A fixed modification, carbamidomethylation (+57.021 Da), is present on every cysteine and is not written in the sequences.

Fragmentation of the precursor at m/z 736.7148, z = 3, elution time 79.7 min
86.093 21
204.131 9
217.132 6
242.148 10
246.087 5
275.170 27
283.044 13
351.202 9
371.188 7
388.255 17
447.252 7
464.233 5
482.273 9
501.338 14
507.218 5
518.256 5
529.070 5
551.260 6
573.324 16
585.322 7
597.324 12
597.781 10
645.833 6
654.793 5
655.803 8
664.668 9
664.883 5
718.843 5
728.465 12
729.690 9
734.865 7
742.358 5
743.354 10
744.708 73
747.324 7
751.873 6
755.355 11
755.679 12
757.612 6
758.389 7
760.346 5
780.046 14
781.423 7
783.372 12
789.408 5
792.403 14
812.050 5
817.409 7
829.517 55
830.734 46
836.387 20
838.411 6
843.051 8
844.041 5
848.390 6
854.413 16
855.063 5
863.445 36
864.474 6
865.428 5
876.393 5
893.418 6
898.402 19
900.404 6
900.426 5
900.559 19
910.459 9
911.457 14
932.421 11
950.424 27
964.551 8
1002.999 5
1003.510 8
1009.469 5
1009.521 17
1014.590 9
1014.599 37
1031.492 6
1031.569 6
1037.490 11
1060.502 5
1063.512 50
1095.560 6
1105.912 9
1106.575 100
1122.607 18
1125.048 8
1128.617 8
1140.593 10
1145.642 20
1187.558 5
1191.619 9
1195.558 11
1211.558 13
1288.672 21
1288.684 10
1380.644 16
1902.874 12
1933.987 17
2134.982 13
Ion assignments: 204.131 y(2), 242.148 int IAG, 275.170 y(3), 388.255 y(4), 501.338 y(5), 507.218 b(5), 573.324 y(11)(2+), 728.465 y(7), 829.517 y(8), 900.559 y(9), 932.421 b(10)-18, 950.424 b(10), 1014.590 y(10), 1063.512 b(11), 1128.617 y(11)-17, 1145.642 y(11), 1933.987 b(19)
Possible peptides:
* YGTGQSALDGIMNATNILIAGK, probability 0.99
Mods: none
Chemical formula: C95H158N26O32S
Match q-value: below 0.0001
Taxon: Cuniculiplasma divulgatum
Precursor neutral mass: 2207.123 Da
Order not fixed by the main ion series: Y1-Q5, S6-G10, N16-I17, G21-K22

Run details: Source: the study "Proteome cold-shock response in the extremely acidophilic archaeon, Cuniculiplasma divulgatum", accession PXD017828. Sample: Cuniculiplasma divulgatum. The sample: strain: S5 (JCM 30642T); material: cells; medium: modified DSMZ medium 88. Digested with trypsin.